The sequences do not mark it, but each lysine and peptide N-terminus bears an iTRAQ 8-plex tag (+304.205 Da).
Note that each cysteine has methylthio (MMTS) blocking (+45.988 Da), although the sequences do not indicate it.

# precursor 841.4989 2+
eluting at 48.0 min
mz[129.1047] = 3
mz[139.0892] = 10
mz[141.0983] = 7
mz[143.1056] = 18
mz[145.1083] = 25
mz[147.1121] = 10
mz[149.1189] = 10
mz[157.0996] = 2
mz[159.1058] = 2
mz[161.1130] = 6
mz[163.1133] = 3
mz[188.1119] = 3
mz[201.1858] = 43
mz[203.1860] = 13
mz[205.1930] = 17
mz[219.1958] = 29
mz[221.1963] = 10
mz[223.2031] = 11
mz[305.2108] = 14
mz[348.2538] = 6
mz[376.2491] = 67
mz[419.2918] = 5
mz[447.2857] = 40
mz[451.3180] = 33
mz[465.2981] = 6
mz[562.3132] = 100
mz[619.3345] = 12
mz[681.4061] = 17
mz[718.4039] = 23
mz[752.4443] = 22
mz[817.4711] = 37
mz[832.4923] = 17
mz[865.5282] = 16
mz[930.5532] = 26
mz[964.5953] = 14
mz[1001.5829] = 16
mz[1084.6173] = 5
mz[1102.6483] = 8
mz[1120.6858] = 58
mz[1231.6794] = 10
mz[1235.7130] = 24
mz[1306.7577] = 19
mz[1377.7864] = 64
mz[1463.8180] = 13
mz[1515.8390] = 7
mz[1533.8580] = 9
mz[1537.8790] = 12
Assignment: AAN[Deamidated]GVVIATEK, 99%
Modified residues: deamidation on N3; Elemental formula: C60[13C]14H128N18[15N]2O23; Matched intensity: 63%; Cleavages seen: 10 of 10; Neutral mass: 1680.983 Da; Residues whose order the peaks leave open: none
Assigned peaks:
mz[129.1047] = 3 "none"
mz[139.0892] = 10 "none"
mz[141.0983] = 7 "none"
mz[143.1056] = 18 "none"
mz[145.1083] = 25 "none"
mz[147.1121] = 10 "none"
mz[149.1189] = 10 "none"
mz[157.0996] = 2 "none"
mz[159.1058] = 2 "none"
mz[161.1130] = 6 "none"
mz[163.1133] = 3 "none"
mz[188.1119] = 3 "none"
mz[201.1858] = 43 "none"
mz[203.1860] = 13 "none"
mz[205.1930] = 17 "none"
mz[219.1958] = 29 "none"
mz[221.1963] = 10 "none"
mz[223.2031] = 11 "none"
mz[305.2108] = 14 "tag ion"
mz[348.2538] = 6 "a1"
mz[376.2491] = 67 "b1"
mz[419.2918] = 5 "a2"
mz[447.2857] = 40 "b2"
mz[451.3180] = 33 "y1"
mz[465.2981] = 6 "none"
mz[562.3132] = 100 "b3"
mz[619.3345] = 12 "b4"
mz[681.4061] = 17 "y3"
mz[718.4039] = 23 "b5"
mz[752.4443] = 22 "y4"
mz[817.4711] = 37 "b6"
mz[832.4923] = 17 "precursor-H2O^2+"
mz[865.5282] = 16 "y5"
mz[930.5532] = 26 "b7"
mz[964.5953] = 14 "y6"
mz[1001.5829] = 16 "b8"
mz[1084.6173] = 5 "none"
mz[1102.6483] = 8 "b9"
mz[1120.6858] = 58 "y8"
mz[1231.6794] = 10 "b10"
mz[1235.7130] = 24 "y9"
mz[1306.7577] = 19 "y10"
mz[1377.7864] = 64 "none"
mz[1463.8180] = 13 "none"
mz[1515.8390] = 7 "none"
mz[1533.8580] = 9 "none"
mz[1537.8790] = 12 "none"

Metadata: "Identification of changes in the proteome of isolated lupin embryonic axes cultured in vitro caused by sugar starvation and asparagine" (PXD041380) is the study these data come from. The study's record names Lupinus albus and Lupinus mutabilis. Sample conditions: material: embryonic axes; time: 96 h in vitro culture; medium: Heller medium. Protein digestion was performed with trypsin. Instrument of acquisition: Q Exactive.